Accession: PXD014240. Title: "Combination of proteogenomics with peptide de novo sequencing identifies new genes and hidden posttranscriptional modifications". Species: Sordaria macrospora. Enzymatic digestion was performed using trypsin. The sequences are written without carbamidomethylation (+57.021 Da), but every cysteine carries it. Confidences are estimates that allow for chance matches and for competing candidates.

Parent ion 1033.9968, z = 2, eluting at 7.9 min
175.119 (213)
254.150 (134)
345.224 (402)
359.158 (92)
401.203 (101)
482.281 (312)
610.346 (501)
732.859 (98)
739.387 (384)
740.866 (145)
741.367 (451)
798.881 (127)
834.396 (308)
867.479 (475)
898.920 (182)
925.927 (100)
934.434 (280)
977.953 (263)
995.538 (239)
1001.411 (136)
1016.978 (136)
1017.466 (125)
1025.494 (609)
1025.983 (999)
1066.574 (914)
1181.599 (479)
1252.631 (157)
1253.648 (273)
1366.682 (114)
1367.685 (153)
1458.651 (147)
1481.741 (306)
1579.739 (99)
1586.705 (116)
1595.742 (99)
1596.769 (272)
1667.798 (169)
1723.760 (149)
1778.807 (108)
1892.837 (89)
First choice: ISAEADNNADAQKEQHGIR (confidence 99%)
Theoretical neutral mass: 2065.9777 Da
Mass error: +0.6 ppm
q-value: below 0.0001
Protein match: Trehalose-6-phosphate synthase (SMACR_06043, A0A8S8ZHB7)
Organism: Sordaria macrospora
Peak annotations:
175.119 (213) = y1
254.150 (134) = b3-H2O
345.224 (402) = y3
359.158 (92) = int. SAEA
401.203 (101) = b4
482.281 (312) = y4
610.346 (501) = y5
732.859 (98) = unknown
739.387 (384) = y6
740.866 (145) = y13²⁺
741.367 (451) = unknown
798.881 (127) = unknown
834.396 (308) = unknown
867.479 (475) = y7
898.920 (182) = unknown
925.927 (100) = unknown
934.434 (280) = unknown
977.953 (263) = unknown
995.538 (239) = y8
1001.411 (136) = b10
1016.978 (136) = unknown
1017.466 (125) = unknown
1025.494 (609) = unknown
1025.983 (999) = unknown
1066.574 (914) = y9
1181.599 (479) = y10
1252.631 (157) = y11
1253.648 (273) = unknown
1366.682 (114) = y12
1367.685 (153) = y12 13C
1458.651 (147) = unknown
1481.741 (306) = unknown
1579.739 (99) = unknown
1586.705 (116) = unknown
1595.742 (99) = y14
1596.769 (272) = unknown
1667.798 (169) = unknown
1723.760 (149) = unknown
1778.807 (108) = y16-NH3
1892.837 (89) = unknown